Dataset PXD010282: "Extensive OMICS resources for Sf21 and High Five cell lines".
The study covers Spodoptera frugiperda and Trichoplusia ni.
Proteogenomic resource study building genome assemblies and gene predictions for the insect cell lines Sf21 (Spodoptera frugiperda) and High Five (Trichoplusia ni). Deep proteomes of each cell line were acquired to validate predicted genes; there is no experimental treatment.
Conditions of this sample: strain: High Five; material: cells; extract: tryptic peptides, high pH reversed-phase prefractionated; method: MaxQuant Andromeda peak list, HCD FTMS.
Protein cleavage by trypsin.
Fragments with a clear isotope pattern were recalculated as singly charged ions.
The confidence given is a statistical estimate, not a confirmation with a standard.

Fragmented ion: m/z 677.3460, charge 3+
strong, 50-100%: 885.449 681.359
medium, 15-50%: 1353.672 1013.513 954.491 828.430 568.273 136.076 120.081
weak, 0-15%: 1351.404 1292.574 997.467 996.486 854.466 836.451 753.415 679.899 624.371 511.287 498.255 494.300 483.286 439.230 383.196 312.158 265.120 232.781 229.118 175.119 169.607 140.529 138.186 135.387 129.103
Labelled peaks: 175.119 (y1), 439.230 (y3), 568.273 (y4), 681.359 (y5), 828.430 (y6), 885.449 (y7), 1013.513 (y8), 511.287 (b5), 624.371 (b6), 753.415 (b7), 854.466 (b8), 996.486 (y8-NH3), 498.255 (y8-H2O^2+), 836.451 (b8-H2O), 265.120 (internal TY), 120.081 (imm. F), 136.076 (imm. Y)
Sequences that fit:
#1 DKGPIIETYQGFIETYR	0.99
Mods: none
Mass error: +0.3 ppm
Neutral mass: 2029.016 Da
Residues the ladder does not order: D1-I5, T15-Y16